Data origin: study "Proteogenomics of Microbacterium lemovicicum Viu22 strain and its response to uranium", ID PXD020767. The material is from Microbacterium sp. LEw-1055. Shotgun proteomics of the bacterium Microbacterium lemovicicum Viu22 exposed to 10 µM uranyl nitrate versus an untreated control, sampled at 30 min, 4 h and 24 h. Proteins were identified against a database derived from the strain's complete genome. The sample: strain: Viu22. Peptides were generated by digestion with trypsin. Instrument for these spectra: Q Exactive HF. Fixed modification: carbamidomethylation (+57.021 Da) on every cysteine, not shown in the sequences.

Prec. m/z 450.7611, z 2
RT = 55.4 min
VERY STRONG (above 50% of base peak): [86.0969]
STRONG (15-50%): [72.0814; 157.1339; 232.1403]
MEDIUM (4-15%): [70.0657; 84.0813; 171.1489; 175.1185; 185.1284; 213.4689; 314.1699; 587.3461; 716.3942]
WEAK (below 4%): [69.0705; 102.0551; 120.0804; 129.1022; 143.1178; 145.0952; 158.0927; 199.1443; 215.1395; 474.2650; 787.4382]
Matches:
  IAELLEGR | 99%
PTMs: none
Chemical formula: C39H69N11O13
Theoretical neutral mass: 899.5076 Da
Explained intensity: 70%
Cleavages seen: 6 of 7
Stretches of unproven order: L5-E6
Peak assignments:
175.1185: y1
232.1403: y2
474.2650: y4
587.3461: y5
716.3942: y6
787.4382: y7
185.1284: b2
314.1699: b3
158.0927: y1-NH3
157.1339: a2
86.0969: immonium L/I
102.0551: immonium E